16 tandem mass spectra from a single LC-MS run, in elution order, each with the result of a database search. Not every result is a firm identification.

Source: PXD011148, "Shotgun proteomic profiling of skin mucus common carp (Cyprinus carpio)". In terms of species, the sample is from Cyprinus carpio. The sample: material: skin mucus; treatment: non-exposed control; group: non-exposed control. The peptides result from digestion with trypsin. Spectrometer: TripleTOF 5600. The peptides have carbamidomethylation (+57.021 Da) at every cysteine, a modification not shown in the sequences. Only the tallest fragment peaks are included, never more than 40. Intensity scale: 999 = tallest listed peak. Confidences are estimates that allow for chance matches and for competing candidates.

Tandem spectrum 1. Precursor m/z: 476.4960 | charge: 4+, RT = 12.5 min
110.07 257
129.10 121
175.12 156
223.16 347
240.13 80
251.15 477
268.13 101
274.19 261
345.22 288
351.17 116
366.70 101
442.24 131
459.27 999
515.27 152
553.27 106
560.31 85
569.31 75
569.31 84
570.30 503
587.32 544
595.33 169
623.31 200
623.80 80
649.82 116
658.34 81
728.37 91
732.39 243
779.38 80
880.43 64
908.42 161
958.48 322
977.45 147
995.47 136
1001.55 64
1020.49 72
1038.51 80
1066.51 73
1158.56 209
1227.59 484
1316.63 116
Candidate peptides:
1. HLTSRHPEAESAQNAVR | 0.99
Modifications: none; Measured neutral mass: 1901.955 Da
Fragment annotation:
110.07 257 imm. H
129.10 121 ?
175.12 156 y1
223.16 347 a2
240.13 80 ?
251.15 477 b2
268.13 101 ?
274.19 261 y2
345.22 288 y3
351.17 116 ?
366.70 101 b6++
442.24 131 y4-NH3
459.27 999 y4
515.27 152 b9++
553.27 106 ?
560.31 85 ?
569.31 75 ?
569.31 84 ?
570.30 503 y5-NH3
587.32 544 y5
595.33 169 b5
623.31 200 b11++
623.80 80 ?
649.82 116 b12-H2O++
658.34 81 ?
728.37 91 y7-NH3
732.39 243 b6
779.38 80 ?
880.43 64 ?
908.42 161 ?
958.48 322 b8
977.45 147 ?
995.47 136 ?
1001.55 64 ?
1020.49 72 ?
1038.51 80 ?
1066.51 73 ?
1158.56 209 b10
1227.59 484 b11-H2O
1316.63 116 b12

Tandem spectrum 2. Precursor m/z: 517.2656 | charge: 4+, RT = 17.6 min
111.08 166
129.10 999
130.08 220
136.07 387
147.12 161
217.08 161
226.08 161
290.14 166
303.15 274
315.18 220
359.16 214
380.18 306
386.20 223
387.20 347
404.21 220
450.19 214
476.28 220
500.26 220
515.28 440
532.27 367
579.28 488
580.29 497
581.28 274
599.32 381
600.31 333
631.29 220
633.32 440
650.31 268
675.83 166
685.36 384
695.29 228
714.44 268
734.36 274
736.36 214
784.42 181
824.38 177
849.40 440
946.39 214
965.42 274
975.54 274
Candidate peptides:
1. GAQDKVVYLKDSETQEQK | 0.90
Modifications: none; Measured neutral mass: 2065.033 Da
Fragment annotation:
111.08 166 ?
129.10 999 y1-H2O
130.08 220 ?
136.07 387 imm. Y
147.12 161 y1
217.08 161 ?
226.08 161 ?
290.14 166 ?
303.15 274 ?
315.18 220 ?
359.16 214 ?
380.18 306 ?
386.20 223 y3-H2O
387.20 347 ?
404.21 220 y3
450.19 214 ?
476.28 220 ?
500.26 220 ?
515.28 440 ?
532.27 367 y4
579.28 488 ?
580.29 497 ?
581.28 274 ?
599.32 381 b6
600.31 333 ?
631.29 220 ?
633.32 440 y5
650.31 268 ?
675.83 166 y11-H2O++
685.36 384 ?
695.29 228 ?
714.44 268 ?
734.36 274 ?
736.36 214 ?
784.42 181 ?
824.38 177 ?
849.40 440 y7
946.39 214 ?
965.42 274 ?
975.54 274 ?

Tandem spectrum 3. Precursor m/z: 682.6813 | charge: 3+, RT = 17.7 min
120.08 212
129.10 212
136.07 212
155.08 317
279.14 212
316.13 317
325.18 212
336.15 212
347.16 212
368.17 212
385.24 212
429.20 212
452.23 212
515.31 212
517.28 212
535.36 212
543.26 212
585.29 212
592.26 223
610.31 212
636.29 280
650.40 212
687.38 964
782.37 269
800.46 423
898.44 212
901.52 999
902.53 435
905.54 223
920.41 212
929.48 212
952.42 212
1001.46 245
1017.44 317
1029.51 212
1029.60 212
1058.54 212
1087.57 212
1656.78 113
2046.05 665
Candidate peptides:
1. ATQQKEDESKTLGLQVDR | 0.90
Modifications: none; Measured neutral mass: 2045.022 Da
Fragment annotation:
120.08 212 ?
129.10 212 ?
136.07 212 ?
155.08 317 b2-H2O
279.14 212 ?
316.13 317 ?
325.18 212 ?
336.15 212 ?
347.16 212 ?
368.17 212 ?
385.24 212 int TLGL
429.20 212 b4
452.23 212 ?
515.31 212 y9++
517.28 212 y4
535.36 212 ?
543.26 212 ?
585.29 212 ?
592.26 223 ?
610.31 212 ?
636.29 280 ?
650.40 212 ?
687.38 964 y6
782.37 269 ?
800.46 423 y7
898.44 212 ?
901.52 999 y8
902.53 435 ?
905.54 223 ?
920.41 212 ?
929.48 212 ?
952.42 212 ?
1001.46 245 ?
1017.44 317 b9
1029.51 212 ?
1029.60 212 y9
1058.54 212 ?
1087.57 212 ?
1656.78 113 ?
2046.05 665 precursor

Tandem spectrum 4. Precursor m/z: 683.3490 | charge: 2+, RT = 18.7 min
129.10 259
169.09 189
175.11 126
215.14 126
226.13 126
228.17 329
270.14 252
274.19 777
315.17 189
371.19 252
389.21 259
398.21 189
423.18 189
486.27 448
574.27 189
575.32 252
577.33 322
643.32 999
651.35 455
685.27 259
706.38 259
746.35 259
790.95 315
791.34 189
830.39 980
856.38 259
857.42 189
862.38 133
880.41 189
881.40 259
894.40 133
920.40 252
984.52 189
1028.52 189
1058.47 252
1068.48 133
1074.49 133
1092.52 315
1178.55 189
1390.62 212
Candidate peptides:
1. FAVKEM[Oxidation]GTPDVR | 0.90
Modifications: oxidation on M6; Measured neutral mass: 1364.683 Da
Fragment annotation:
129.10 259 ?
169.09 189 ?
175.11 126 ?
215.14 126 ?
226.13 126 ?
228.17 329 ?
270.14 252 ?
274.19 777 y2
315.17 189 ?
371.19 252 ?
389.21 259 y3
398.21 189 ?
423.18 189 ?
486.27 448 y4
574.27 189 ?
575.32 252 b5
577.33 322 ?
643.32 999 ?
651.35 455 ?
685.27 259 ?
706.38 259 ?
746.35 259 ?
790.95 315 ?
791.34 189 ?
830.39 980 ?
856.38 259 ?
857.42 189 ?
862.38 133 ?
880.41 189 b8
881.40 259 ?
894.40 133 ?
920.40 252 y8
984.52 189 y9-CH4SO
1028.52 189 ?
1058.47 252 ?
1068.48 133 ?
1074.49 133 b10-H2O
1092.52 315 b10
1178.55 189 ?
1390.62 212 ?

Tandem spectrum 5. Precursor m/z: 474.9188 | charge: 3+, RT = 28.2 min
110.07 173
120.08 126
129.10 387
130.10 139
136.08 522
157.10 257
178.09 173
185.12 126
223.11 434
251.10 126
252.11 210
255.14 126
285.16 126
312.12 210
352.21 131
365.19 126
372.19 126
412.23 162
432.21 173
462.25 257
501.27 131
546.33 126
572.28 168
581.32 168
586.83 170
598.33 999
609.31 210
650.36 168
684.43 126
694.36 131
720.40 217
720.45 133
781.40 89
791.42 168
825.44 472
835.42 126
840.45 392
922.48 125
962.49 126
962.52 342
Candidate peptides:
1. YSPLHNLPQTPR | 0.90
Modifications: none; Measured neutral mass: 1421.735 Da
Fragment annotation:
110.07 173 imm. H
120.08 126 ?
129.10 387 ?
130.10 139 ?
136.08 522 imm. Y
157.10 257 ?
178.09 173 ?
185.12 126 ?
223.11 434 a2
251.10 126 b2
252.11 210 int HN
255.14 126 y2-NH3
285.16 126 ?
312.12 210 ?
352.21 131 ?
365.19 126 int LHN
372.19 126 ?
412.23 162 ?
432.21 173 ?
462.25 257 ?
501.27 131 y4
546.33 126 ?
572.28 168 ?
581.32 168 ?
586.83 170 y10++
598.33 999 y5
609.31 210 ?
650.36 168 ?
684.43 126 ?
694.36 131 ?
720.40 217 ?
720.45 133 ?
781.40 89 ?
791.42 168 ?
825.44 472 y7
835.42 126 ?
840.45 392 ?
922.48 125 b8
962.49 126 ?
962.52 342 y8

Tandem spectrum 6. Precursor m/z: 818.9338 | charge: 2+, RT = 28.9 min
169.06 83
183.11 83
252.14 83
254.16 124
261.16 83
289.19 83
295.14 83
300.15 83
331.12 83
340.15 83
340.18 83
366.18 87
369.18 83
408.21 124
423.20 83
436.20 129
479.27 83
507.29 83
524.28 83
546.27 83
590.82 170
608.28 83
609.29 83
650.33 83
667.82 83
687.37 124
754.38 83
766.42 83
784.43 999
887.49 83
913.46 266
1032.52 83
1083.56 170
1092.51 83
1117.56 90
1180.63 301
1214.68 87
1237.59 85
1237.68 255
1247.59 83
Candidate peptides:
1. VTAQGPGLEPAGNIANK | 0.90
Modifications: none; Measured neutral mass: 1635.853 Da
Fragment annotation:
169.06 83 ?
183.11 83 b2-H2O
252.14 83 ?
254.16 124 ?
261.16 83 y2
289.19 83 ?
295.14 83 ?
300.15 83 int GLE
331.12 83 ?
340.15 83 ?
340.18 83 ?
366.18 87 ?
369.18 83 ?
408.21 124 ?
423.20 83 ?
436.20 129 ?
479.27 83 ?
507.29 83 ?
524.28 83 int PAGNIA
546.27 83 ?
590.82 170 y12++
608.28 83 ?
609.29 83 ?
650.33 83 ?
667.82 83 ?
687.37 124 y7
754.38 83 ?
766.42 83 ?
784.43 999 y8
887.49 83 ?
913.46 266 y9
1032.52 83 ?
1083.56 170 y11
1092.51 83 ?
1117.56 90 ?
1180.63 301 y12
1214.68 87 ?
1237.59 85 ?
1237.68 255 ?
1247.59 83 ?

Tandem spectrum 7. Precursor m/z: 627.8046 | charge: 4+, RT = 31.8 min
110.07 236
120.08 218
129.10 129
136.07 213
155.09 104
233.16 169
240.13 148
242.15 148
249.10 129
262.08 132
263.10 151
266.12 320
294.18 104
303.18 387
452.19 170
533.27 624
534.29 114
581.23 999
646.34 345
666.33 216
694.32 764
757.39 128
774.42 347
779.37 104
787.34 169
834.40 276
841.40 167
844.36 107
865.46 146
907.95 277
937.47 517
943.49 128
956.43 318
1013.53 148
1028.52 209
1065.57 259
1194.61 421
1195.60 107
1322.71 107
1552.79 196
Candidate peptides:
1. HQEGEIFDTEKEKYQLTEQR | 0.99
Modifications: none; Measured neutral mass: 2507.189 Da
Fragment annotation:
110.07 236 imm. H
120.08 218 imm. F
129.10 129 ?
136.07 213 ?
155.09 104 ?
233.16 169 ?
240.13 148 ?
242.15 148 int QL
249.10 129 b2-NH3
262.08 132 ?
263.10 151 ?
266.12 320 b2
294.18 104 ?
303.18 387 y2
452.19 170 b4
533.27 624 y4
534.29 114 ?
581.23 999 b5
646.34 345 y5
666.33 216 ?
694.32 764 b6
757.39 128 y6-NH3
774.42 347 y6
779.37 104 ?
787.34 169 ?
834.40 276 ?
841.40 167 b7
844.36 107 ?
865.46 146 ?
907.95 277 y14++
937.47 517 y7
943.49 128 ?
956.43 318 ?
1013.53 148 ?
1028.52 209 ?
1065.57 259 y8
1194.61 421 y9
1195.60 107 ?
1322.71 107 y10
1552.79 196 y12

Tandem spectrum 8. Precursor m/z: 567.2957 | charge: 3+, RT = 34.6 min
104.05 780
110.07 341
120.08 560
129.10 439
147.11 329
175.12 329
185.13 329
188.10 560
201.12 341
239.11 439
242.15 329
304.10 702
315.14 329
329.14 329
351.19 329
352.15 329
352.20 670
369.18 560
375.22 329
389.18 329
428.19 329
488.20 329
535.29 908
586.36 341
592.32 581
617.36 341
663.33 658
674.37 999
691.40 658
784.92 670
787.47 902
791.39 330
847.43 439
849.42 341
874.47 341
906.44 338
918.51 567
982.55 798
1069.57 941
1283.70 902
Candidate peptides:
1. MGDITLSGPHVTGSTVK | 0.99
Modifications: none; Measured neutral mass: 1698.865 Da
Fragment annotation:
104.05 780 imm. M
110.07 341 imm. H
120.08 560 ?
129.10 439 ?
147.11 329 y1
175.12 329 ?
185.13 329 ?
188.10 560 ?
201.12 341 int LS
239.11 439 ?
242.15 329 ?
304.10 702 b3
315.14 329 ?
329.14 329 ?
351.19 329 ?
352.15 329 ?
352.20 670 ?
369.18 560 ?
375.22 329 ?
389.18 329 ?
428.19 329 ?
488.20 329 ?
535.29 908 y11++
586.36 341 ?
592.32 581 y6
617.36 341 ?
663.33 658 ?
674.37 999 y7-NH3
691.40 658 y7
784.92 670 y16++
787.47 902 ?
791.39 330 ?
847.43 439 ?
849.42 341 ?
874.47 341 ?
906.44 338 ?
918.51 567 ?
982.55 798 y10
1069.57 941 y11
1283.70 902 y13

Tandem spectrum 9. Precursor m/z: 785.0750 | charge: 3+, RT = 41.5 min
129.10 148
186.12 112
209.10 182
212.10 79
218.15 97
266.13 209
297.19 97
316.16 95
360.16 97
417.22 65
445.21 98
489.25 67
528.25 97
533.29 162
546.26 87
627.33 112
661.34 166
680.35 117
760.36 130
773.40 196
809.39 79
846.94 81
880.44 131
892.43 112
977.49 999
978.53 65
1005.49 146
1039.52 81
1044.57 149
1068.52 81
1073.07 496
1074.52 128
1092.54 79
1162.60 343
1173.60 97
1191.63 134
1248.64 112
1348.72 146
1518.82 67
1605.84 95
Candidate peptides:
1. AHGPGLQSSGLSVGKPAEFTVDAK | 0.99
Modifications: none; Measured neutral mass: 2352.203 Da
Fragment annotation:
129.10 148 ?
186.12 112 int GK
209.10 182 b2
212.10 79 int GPG
218.15 97 y2
266.13 209 b3
297.19 97 int KPA
316.16 95 ?
360.16 97 ?
417.22 65 ?
445.21 98 int PAEF
489.25 67 y9++
528.25 97 ?
533.29 162 b6
546.26 87 int PAEFT
627.33 112 ?
661.34 166 b7
680.35 117 y6
760.36 130 ?
773.40 196 ?
809.39 79 y7
846.94 81 y17++
880.44 131 y8
892.43 112 b10
977.49 999 y9
978.53 65 ?
1005.49 146 ?
1039.52 81 ?
1044.57 149 y21++
1068.52 81 b22++
1073.07 496 y22++
1074.52 128 b12-H2O
1092.54 79 b12
1162.60 343 y11
1173.60 97 b13-H2O
1191.63 134 b13
1248.64 112 b14
1348.72 146 y13
1518.82 67 y15
1605.84 95 y16

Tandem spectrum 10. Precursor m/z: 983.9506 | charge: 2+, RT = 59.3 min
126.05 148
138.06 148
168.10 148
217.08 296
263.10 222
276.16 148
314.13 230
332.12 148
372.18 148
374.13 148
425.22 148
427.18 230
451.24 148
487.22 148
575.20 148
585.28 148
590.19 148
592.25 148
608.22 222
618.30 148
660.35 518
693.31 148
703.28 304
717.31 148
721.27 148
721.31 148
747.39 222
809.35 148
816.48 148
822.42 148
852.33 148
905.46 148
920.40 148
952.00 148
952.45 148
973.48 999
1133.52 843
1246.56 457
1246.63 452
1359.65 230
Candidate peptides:
1. SEDFELICPESPDTTVK | 0.90
Modifications: only the fixed ones; Measured neutral mass: 1965.887 Da
Fragment annotation:
126.05 148 ?
138.06 148 ?
168.10 148 ?
217.08 296 b2
263.10 222 ?
276.16 148 ?
314.13 230 int PES
332.12 148 ?
372.18 148 ?
374.13 148 ?
425.22 148 ?
427.18 230 ?
451.24 148 ?
487.22 148 ?
575.20 148 ?
585.28 148 ?
590.19 148 ?
592.25 148 ?
608.22 222 b5
618.30 148 ?
660.35 518 y6
693.31 148 a6
703.28 304 ?
717.31 148 ?
721.27 148 ?
721.31 148 b6
747.39 222 y7
809.35 148 ?
816.48 148 ?
822.42 148 ?
852.33 148 ?
905.46 148 ?
920.40 148 ?
952.00 148 ?
952.45 148 ?
973.48 999 y9
1133.52 843 y10
1246.56 457 ?
1246.63 452 ?
1359.65 230 ?

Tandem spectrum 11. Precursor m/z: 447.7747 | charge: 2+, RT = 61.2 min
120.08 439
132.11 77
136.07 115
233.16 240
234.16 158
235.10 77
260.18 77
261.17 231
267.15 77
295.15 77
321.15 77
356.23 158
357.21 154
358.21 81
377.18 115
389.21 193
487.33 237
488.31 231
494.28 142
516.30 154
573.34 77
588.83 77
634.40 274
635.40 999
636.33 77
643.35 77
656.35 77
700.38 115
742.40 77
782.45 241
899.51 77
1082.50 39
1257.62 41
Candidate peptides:
1. FLFLNIK | 0.40
2. FIILFNK | 0.05
3. FIIIFNK | 0.05
4. FLLLFNK | 0.05
Measured neutral mass: 893.535 Da
Fragment annotation (first sequence):
120.08 439 imm. F
132.11 77 ?
136.07 115 ?
233.16 240 a2
234.16 158 ?
235.10 77 ?
260.18 77 ?
261.17 231 ?
267.15 77 ?
295.15 77 ?
321.15 77 ?
356.23 158 ?
357.21 154 y3-NH3
358.21 81 ?
377.18 115 ?
389.21 193 ?
487.33 237 ?
488.31 231 ?
494.28 142 ?
516.30 154 ?
573.34 77 ?
588.83 77 ?
634.40 274 y5
635.40 999 ?
636.33 77 ?
643.35 77 ?
656.35 77 ?
700.38 115 ?
742.40 77 ?
782.45 241 ?
899.51 77 ?
1082.50 39 ?
1257.62 41 ?

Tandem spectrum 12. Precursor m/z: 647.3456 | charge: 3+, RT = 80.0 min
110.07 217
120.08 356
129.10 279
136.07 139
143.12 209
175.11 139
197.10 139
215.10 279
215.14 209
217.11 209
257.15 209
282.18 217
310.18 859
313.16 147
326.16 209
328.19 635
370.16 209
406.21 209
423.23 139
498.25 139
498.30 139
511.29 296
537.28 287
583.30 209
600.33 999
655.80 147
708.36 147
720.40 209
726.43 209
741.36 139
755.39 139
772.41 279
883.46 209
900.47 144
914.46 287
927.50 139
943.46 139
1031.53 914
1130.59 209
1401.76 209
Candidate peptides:
1. [Acetyl]-ATLIGGPSAVMQATPEVQK | 0.90
Modifications: acetylation on the N-terminus; Measured neutral mass: 1939.015 Da
Fragment annotation:
110.07 217 ?
120.08 356 ?
129.10 279 y1-H2O
136.07 139 ?
143.12 209 ?
175.11 139 ?
197.10 139 ?
215.10 279 b2
215.14 209 ?
217.11 209 ?
257.15 209 ?
282.18 217 ?
310.18 859 b3-H2O
313.16 147 ?
326.16 209 ?
328.19 635 b3
370.16 209 ?
406.21 209 ?
423.23 139 ?
498.25 139 ?
498.30 139 b5
511.29 296 ?
537.28 287 ?
583.30 209 ?
600.33 999 y5
655.80 147 ?
708.36 147 ?
720.40 209 ?
726.43 209 ?
741.36 139 y15-H2O++
755.39 139 y7-NH3
772.41 279 y7
883.46 209 y8-NH3
900.47 144 y8
914.46 287 ?
927.50 139 ?
943.46 139 ?
1031.53 914 y9
1130.59 209 y10
1401.76 209 ?

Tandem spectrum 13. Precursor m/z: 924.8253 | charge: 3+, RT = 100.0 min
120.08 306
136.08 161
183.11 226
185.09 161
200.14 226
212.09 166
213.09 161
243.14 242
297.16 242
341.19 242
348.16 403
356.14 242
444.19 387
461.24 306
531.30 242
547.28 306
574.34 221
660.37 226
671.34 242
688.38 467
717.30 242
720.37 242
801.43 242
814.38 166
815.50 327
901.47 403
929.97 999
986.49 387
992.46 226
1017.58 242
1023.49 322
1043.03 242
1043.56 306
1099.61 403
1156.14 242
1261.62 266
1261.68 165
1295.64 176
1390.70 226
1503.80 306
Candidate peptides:
1. NLSM[Oxidation]LIILPEEIEDETTGLQKLEK | 0.90
Modifications: oxidation on M4; Measured neutral mass: 2771.454 Da
Fragment annotation:
120.08 306 ?
136.08 161 ?
183.11 226 ?
185.09 161 ?
200.14 226 a2
212.09 166 ?
213.09 161 ?
243.14 242 int EI
297.16 242 b3-H2O
341.19 242 ?
348.16 403 int LSM[Oxidation]
356.14 242 ?
444.19 387 b4-H2O
461.24 306 ?
531.30 242 ?
547.28 306 ?
574.34 221 ?
660.37 226 ?
671.34 242 b6-NH3
688.38 467 b6
717.30 242 ?
720.37 242 ?
801.43 242 ?
814.38 166 ?
815.50 327 y7
901.47 403 ?
929.97 999 y16++
986.49 387 y17++
992.46 226 ?
1017.58 242 y9
1023.49 322 ?
1043.03 242 y18++
1043.56 306 ?
1099.61 403 y19++
1156.14 242 y20++
1261.62 266 ?
1261.68 165 y11
1295.64 176 ?
1390.70 226 y12
1503.80 306 y13

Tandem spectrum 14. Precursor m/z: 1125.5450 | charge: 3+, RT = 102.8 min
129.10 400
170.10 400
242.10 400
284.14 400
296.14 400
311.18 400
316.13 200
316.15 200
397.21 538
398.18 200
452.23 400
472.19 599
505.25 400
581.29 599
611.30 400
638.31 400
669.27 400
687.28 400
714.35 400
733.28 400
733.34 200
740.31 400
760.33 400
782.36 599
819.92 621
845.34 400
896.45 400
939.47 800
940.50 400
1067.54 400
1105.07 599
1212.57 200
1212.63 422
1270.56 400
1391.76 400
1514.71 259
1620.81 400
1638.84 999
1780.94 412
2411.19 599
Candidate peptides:
1. QCLSGGTLFSDPSFPAAPESLGFKELGPSSYK | 0.90
Modifications: only the fixed ones; Measured neutral mass: 3373.613 Da
Fragment annotation:
129.10 400 y1-H2O
170.10 400 ?
242.10 400 ?
284.14 400 ?
296.14 400 ?
311.18 400 ?
316.13 200 ?
316.15 200 ?
397.21 538 y3
398.18 200 ?
452.23 400 ?
472.19 599 b4-NH3
505.25 400 ?
581.29 599 y5
611.30 400 ?
638.31 400 y6
669.27 400 ?
687.28 400 b7-NH3
714.35 400 ?
733.28 400 ?
733.34 200 ?
740.31 400 ?
760.33 400 ?
782.36 599 ?
819.92 621 y15++
845.34 400 ?
896.45 400 ?
939.47 800 ?
940.50 400 ?
1067.54 400 ?
1105.07 599 y21++
1212.57 200 ?
1212.63 422 y11
1270.56 400 ?
1391.76 400 ?
1514.71 259 ?
1620.81 400 y15-H2O
1638.84 999 y15
1780.94 412 y17
2411.19 599 y23

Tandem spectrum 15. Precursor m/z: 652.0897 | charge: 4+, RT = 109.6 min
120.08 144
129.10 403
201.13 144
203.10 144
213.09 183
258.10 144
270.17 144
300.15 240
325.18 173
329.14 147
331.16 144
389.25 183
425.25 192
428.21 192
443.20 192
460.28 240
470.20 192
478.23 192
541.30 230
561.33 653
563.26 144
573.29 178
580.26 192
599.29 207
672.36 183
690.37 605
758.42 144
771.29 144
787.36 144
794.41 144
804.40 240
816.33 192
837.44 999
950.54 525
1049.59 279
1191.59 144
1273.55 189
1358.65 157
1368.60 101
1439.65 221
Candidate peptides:
1. VKEDAEDQTAADLAVVLFETATLR | 0.90
Modifications: none; Measured neutral mass: 2604.330 Da
Fragment annotation:
120.08 144 imm. F
129.10 403 ?
201.13 144 ?
203.10 144 ?
213.09 183 ?
258.10 144 ?
270.17 144 ?
300.15 240 int ADL
325.18 173 ?
329.14 147 ?
331.16 144 ?
389.25 183 y3
425.25 192 ?
428.21 192 ?
443.20 192 ?
460.28 240 ?
470.20 192 ?
478.23 192 ?
541.30 230 ?
561.33 653 y5
563.26 144 ?
573.29 178 ?
580.26 192 ?
599.29 207 ?
672.36 183 y6-H2O
690.37 605 y6
758.42 144 ?
771.29 144 ?
787.36 144 ?
794.41 144 ?
804.40 240 ?
816.33 192 ?
837.44 999 y7
950.54 525 y8
1049.59 279 y9
1191.59 144 ?
1273.55 189 b12
1358.65 157 ?
1368.60 101 ?
1439.65 221 b14-H2O

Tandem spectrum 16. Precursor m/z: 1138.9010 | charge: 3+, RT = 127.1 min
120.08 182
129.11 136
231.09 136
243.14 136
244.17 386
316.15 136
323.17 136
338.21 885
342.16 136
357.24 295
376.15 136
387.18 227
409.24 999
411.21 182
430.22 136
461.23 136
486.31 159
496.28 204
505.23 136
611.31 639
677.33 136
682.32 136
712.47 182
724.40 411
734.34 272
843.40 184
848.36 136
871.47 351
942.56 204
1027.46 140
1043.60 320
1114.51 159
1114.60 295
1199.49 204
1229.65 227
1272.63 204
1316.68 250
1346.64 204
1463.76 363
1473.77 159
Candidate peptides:
1. [Gln->pyro-Glu]-QILASDLFSSAAFGGKDLM[Oxidation]FSDATTELIELPK | 0.90
Modifications: cyclisation to pyroglutamate on the N-terminus and oxidation on M19; Measured neutral mass: 3413.681 Da
Fragment annotation:
120.08 182 ?
129.11 136 ?
231.09 136 ?
243.14 136 ?
244.17 386 y2
316.15 136 int SDL
323.17 136 ?
338.21 885 b3
342.16 136 ?
357.24 295 y3
376.15 136 int DLM[Oxidation]
387.18 227 ?
409.24 999 b4
411.21 182 ?
430.22 136 ?
461.23 136 ?
486.31 159 ?
496.28 204 b5
505.23 136 ?
611.31 639 b6
677.33 136 ?
682.32 136 ?
712.47 182 y6
724.40 411 ?
734.34 272 ?
843.40 184 ?
848.36 136 ?
871.47 351 b8
942.56 204 y8
1027.46 140 ?
1043.60 320 y9
1114.51 159 ?
1114.60 295 ?
1199.49 204 ?
1229.65 227 y11
1272.63 204 y24++
1316.68 250 y12
1346.64 204 ?
1463.76 363 y13
1473.77 159 ?